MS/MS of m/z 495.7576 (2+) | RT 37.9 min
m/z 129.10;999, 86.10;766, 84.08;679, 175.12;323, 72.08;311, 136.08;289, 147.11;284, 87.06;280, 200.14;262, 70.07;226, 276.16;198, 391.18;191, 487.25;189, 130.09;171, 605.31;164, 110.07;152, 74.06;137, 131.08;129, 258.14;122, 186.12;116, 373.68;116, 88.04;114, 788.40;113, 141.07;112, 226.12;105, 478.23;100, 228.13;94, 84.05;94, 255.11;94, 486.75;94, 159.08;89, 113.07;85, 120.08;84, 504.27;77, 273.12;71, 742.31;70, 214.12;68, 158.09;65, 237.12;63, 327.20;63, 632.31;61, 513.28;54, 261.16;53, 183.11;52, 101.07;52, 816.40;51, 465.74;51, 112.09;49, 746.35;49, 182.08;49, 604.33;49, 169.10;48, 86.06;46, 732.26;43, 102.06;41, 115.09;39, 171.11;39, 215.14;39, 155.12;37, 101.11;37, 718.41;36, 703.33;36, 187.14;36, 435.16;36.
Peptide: AGGISTLEDK [possible] or AGGSITLEDK [unlikely] or AGGISTLDEK [unlikely]
The order of two neighbouring residues is in doubt.
Fragment ions, taking the likeliest candidate: 74.06 is immonium T, 84.05 is immonium E-18, 84.08 is immonium K-17, 86.10 is immonium L/I, 88.04 is immonium D, 101.07 is a(2), 101.11 is immonium K, 102.06 is immonium E, 129.10 is y(1)-18, 130.09 is y(1)-17, 147.11 is y(1), 158.09 is a(3), 228.13 is int. GGI, 258.14 is int. GIS, 391.18 is y(3), 486.75 is p-18^2, 487.25 is b(6), 504.27 is y(4), 605.31 is y(5), 788.40 is y(7)-17

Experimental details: Taxonomy: Segatella baroniae B14. Proteins were proteolysed with trypsin. Instrument: Q Exactive HF, HCD.